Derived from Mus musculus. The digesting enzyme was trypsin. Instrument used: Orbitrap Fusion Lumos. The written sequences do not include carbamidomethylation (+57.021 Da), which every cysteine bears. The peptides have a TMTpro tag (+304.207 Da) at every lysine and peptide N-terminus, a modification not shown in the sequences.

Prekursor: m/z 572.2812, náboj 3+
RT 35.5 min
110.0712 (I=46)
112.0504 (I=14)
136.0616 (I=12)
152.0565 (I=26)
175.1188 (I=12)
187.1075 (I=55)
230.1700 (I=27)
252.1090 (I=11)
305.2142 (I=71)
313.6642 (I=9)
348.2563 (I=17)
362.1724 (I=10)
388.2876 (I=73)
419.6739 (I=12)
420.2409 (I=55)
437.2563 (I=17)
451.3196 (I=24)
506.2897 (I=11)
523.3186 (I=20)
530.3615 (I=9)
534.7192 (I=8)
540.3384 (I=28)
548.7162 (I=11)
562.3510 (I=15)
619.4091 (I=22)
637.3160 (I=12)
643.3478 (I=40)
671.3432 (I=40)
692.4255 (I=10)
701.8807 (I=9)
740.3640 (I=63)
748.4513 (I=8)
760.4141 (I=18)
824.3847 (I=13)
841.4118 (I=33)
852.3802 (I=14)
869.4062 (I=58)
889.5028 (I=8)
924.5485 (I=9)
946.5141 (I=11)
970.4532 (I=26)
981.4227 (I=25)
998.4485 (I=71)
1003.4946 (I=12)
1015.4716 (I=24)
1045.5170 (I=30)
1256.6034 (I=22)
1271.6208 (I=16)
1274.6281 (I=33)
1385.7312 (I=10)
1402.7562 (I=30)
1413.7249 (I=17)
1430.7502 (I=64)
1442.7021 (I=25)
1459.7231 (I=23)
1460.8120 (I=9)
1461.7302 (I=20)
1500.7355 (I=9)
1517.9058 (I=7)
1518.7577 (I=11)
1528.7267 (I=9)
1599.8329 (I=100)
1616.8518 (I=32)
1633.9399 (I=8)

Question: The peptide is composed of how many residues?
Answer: The peptide is 9 residues long.

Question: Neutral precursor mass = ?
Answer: Taking the proton mass 1.00728 off the m/z and then multiplying by 3 gives 1713.822 Da.

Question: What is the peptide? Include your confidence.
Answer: DNHS[Phospho]EEKPA (0.99)

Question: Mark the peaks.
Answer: 187.1075 (y2 +PA); 619.4091 (y3 +K); 748.4513 (y4 +E); 420.2409 (b1 +D); 671.3432 (b3 +NH); 419.6739 (b4(2+) +S[Phospho]); 548.7162 (b6(2+) +EE); 1528.7267 (b7 +K); 946.5141 (y6-H3PO4); 740.3640 (b4-H3PO4); 869.4062 (b5-H3PO4); 998.4485 (b6-H3PO4); 1430.7502 (b7-H3PO4); 506.2897 (a2); 643.3478 (a3); 1500.7355 (a7); 110.0712 (immonium H); 305.2142 (cleaved tag)

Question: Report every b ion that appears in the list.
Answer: b1, b3, b4, b6 and b7.

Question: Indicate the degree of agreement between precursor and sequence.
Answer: The error is -0.1 ppm, given a calculated m/z of 572.2813.

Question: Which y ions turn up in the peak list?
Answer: y2, y3 and y4.